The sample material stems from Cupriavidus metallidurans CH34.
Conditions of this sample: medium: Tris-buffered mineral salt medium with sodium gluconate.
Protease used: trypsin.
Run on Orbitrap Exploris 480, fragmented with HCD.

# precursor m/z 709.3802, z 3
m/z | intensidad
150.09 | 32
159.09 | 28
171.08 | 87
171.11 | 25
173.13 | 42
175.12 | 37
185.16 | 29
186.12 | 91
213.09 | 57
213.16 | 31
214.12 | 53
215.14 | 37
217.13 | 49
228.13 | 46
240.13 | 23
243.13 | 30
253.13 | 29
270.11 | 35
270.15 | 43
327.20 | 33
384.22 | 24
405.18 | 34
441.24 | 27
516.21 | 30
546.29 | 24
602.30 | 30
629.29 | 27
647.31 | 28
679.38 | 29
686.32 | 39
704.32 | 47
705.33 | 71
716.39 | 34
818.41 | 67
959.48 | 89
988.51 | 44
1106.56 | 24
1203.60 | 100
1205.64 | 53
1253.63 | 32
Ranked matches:
  NVVGAVVGVQPFGGEGLSGTGPK (90%)
Modified residues: none
Calculated mass: 2125.1168 Da
Mass error: +0.9 ppm
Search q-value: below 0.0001
Protein: Bifunctional protein PutA (putA, Q1LHL5)
Neutral mass: 2125.119 Da
Residues the ladder does not order: N1-V2, V3-A5, V6-Q10, G13-E15, G16-L17, S18-K23
Fragment matches: 186.12 [a2]; 214.12 [b2]; 228.13 [int. VGA]; 327.20 [int. VVGA]; 384.22 [y4-H2O]; 441.24 [b5]; 546.29 [y6]; 602.30 [y13^2]; 679.38 [b8-NH3]; 716.39 [y8]; 959.48 [y11]; 1106.56 [y12]; 1203.60 [y13]